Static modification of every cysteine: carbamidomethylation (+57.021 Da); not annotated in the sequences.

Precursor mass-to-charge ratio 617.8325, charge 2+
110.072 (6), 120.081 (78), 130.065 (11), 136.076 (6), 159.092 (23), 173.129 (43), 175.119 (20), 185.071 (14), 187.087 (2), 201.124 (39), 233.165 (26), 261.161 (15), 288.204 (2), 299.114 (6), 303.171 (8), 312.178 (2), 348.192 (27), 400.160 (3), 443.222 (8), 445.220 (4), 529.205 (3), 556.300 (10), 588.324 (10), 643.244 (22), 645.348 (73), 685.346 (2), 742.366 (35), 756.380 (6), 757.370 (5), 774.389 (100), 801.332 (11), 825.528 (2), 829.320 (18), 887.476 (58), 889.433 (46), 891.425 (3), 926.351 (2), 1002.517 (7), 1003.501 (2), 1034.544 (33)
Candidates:
1. SLFLEGGGWLR - almost certain, 99%
Precursor mass error: -0.1 ppm | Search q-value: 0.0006 | Neutral mass: 1233.650 Da | Order not shown by the fragments: S1-L2, G7-W9
Assignments: 175.119 y1, 288.204 y2, 588.324 y5, 645.348 y6, 774.389 y7, 887.476 y8, 1034.544 y9, 201.124 b2, 348.192 b3, 756.380 y7-18, 757.370 y7-17, 173.129 a2, 233.165 int LF-28, 261.161 int LF, 120.081 immonium F, 159.092 immonium W

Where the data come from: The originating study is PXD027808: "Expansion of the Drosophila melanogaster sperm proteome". The biological source of the sample is Drosophila melanogaster. Sample conditions: strain: w1118; material: sperm from seminal vesicles; time: 7 days old; medium: cornmeal medium. The proteins had been digested by trypsin. MS used: Q Exactive.